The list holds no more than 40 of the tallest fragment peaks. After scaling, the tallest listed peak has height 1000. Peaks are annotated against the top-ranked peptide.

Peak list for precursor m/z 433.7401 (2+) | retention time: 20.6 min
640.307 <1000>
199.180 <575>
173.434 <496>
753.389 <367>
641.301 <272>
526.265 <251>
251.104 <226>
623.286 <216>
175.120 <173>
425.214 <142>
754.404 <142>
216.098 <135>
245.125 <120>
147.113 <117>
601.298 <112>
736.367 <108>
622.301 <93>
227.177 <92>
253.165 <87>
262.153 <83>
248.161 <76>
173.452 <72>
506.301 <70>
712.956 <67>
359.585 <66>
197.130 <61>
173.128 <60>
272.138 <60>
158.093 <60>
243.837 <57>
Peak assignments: y1-NH3 = 158.093, y1 = 175.120, a2 = 199.180, int(NT) = 216.098, b2 = 227.177, y2-NH3 = 245.125, int(YS) = 251.104, y2 = 262.153, y3 = 425.214, y4 = 526.265, y5-H2O = 622.301, y5-NH3 = 623.286, y5 = 640.307, y6-NH3 = 736.367, y6 = 753.389
Hits:
- ILNTYSR	very high
Modified residues: none
Calculated monoisotopic mass: 865.4658 Da
Matched intensity: 67%
Cleavages seen: 6 of 6
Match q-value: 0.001
Organism: Clostridioides difficile
Residues the ladder does not order: none

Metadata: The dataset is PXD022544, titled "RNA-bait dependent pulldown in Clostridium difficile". The biological source of the sample is Clostridioides difficile 630. Recorded for this sample: strain: 630; material: cell lysate; extract: RNA-bait pull-down eluate (streptavidin beads). The proteins had been digested by trypsin. The measurements used Orbitrap Fusion as the mass spectrometer and HCD for fragmentation.